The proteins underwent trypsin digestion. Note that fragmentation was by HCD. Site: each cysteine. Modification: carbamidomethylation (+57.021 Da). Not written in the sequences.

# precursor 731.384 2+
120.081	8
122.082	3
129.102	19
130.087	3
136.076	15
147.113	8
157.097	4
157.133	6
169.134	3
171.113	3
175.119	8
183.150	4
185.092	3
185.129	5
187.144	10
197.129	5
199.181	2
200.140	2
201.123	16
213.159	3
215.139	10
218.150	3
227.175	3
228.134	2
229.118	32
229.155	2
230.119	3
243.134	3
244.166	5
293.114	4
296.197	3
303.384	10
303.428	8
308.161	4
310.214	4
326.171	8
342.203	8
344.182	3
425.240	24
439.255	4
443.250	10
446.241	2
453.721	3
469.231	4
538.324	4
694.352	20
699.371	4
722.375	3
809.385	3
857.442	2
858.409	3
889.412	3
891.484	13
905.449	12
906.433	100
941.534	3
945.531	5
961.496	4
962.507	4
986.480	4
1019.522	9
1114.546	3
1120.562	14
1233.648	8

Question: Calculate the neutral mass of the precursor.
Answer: The calculation (m/z − 1.00728) × 2 returns 1460.753 Da.

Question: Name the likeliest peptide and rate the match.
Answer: VELTIPDYNLER
Probability correct: 99%
Lower-ranked matches: none found

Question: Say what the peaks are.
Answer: 906.433 y7; 229.118 b2; 425.240 b4-H2O; 694.352 y5; 201.123 a2; 136.076 imm. Y; 1120.562 y9; 443.250 b4; 215.139 internal LT; 187.144 internal LT-CO; 1019.522 y8; 175.119 y1; 342.203 b3; 1233.648 y10; 326.171 internal IPD; 197.129 internal LT-H2O; 538.324 b5-H2O; 453.721 y7^2+; 722.375 precursor-H2O^2+; 809.385 y6; 889.412 y7-NH3; 344.182 internal ELT; 243.134 internal EL; 200.140 internal NL-CO; 228.134 internal NL

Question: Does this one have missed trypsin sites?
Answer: No.